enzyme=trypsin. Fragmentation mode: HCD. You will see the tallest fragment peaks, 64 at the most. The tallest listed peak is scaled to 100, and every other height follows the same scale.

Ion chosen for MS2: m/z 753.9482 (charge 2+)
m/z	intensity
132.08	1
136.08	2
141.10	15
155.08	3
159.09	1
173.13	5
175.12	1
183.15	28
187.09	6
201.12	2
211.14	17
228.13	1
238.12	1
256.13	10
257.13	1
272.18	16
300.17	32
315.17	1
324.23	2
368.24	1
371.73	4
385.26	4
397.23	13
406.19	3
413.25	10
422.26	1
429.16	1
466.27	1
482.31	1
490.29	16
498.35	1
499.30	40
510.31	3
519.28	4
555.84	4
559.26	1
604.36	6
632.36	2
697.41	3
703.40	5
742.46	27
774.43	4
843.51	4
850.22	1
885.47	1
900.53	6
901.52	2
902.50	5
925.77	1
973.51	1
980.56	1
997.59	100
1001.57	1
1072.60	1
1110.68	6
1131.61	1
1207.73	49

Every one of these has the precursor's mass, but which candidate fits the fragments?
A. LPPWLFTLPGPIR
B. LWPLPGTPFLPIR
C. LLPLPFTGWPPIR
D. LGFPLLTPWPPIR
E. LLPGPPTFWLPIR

Option B.

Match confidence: very strong
Peak annotations:
997.59: y9
1207.73: y11
499.30: y9²⁺
300.17: b2
183.15: internal PL-CO
742.46: y6
211.14: internal PL
272.18: a2
490.29: y9-H2O²⁺
397.23: b3
413.25: y7-H2O²⁺
256.13: internal PGT
1110.68: y10
604.36: y11²⁺
900.53: y8
385.26: y3
843.51: y7
371.73: y6²⁺
555.84: y10²⁺
697.41: y12²⁺
155.08: internal PG
510.31: b4
324.23: internal LPI
498.35: y4
159.09: Imm-W
175.12: y1
466.27: internal PLPGT
368.24: y3-NH3
980.56: y9-NH3
482.31: a4
422.26: y7²⁺
238.12: internal PGT-H2O